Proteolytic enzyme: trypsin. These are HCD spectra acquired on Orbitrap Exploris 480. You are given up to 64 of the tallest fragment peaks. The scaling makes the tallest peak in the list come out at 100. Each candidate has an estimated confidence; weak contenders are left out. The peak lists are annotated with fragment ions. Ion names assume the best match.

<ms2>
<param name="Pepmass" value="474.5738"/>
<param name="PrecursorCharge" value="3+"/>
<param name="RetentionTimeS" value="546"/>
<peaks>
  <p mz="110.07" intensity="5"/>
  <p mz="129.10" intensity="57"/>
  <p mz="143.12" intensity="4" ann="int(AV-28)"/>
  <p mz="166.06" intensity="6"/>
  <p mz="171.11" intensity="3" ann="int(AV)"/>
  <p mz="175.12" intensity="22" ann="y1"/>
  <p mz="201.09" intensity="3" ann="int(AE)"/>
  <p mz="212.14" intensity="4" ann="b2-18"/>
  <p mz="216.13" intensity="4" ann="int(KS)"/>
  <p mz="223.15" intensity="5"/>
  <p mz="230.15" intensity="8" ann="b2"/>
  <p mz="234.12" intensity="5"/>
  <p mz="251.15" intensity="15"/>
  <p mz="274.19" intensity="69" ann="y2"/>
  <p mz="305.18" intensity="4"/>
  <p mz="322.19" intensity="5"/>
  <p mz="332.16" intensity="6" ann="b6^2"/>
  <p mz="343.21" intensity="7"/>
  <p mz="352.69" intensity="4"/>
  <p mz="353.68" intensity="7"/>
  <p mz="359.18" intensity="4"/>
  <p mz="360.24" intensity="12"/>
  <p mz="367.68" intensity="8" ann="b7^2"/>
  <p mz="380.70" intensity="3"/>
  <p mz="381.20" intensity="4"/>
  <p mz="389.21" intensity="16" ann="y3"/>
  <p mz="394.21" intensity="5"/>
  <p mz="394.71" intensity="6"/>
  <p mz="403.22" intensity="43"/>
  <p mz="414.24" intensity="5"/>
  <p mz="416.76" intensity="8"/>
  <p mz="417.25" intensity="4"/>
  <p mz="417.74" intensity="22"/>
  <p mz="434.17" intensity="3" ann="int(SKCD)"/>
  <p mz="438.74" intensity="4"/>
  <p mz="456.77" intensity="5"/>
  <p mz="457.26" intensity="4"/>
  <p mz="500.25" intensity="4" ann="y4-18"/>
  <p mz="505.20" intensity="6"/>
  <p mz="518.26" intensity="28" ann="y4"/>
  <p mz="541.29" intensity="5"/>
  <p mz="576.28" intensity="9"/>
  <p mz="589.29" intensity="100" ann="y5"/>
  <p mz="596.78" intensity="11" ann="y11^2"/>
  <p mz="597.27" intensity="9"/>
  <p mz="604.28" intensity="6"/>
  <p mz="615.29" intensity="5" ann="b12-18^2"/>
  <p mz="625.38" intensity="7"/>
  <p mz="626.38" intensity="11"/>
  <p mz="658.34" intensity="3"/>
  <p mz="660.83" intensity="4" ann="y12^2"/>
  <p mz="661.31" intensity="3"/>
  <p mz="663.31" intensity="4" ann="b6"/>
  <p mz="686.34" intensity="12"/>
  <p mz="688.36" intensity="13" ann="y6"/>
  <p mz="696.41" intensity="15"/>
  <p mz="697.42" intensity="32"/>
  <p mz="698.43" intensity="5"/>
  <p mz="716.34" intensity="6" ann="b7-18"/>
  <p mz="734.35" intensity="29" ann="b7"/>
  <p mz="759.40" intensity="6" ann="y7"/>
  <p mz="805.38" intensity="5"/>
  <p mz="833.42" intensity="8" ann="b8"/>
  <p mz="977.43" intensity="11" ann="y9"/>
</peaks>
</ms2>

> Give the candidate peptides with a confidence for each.
TKSKCDAVAEDVR
Conf.: high, 99%

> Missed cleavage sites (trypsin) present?
2, located after K2 and K4.

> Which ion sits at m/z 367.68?
m/z 367.68 is labelled b7^2, which refers to the first 7 residues (TKSKCDA), charge 2+.

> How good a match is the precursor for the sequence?
Taking 474.5733 as the calculated m/z, the error equals +1.1 ppm.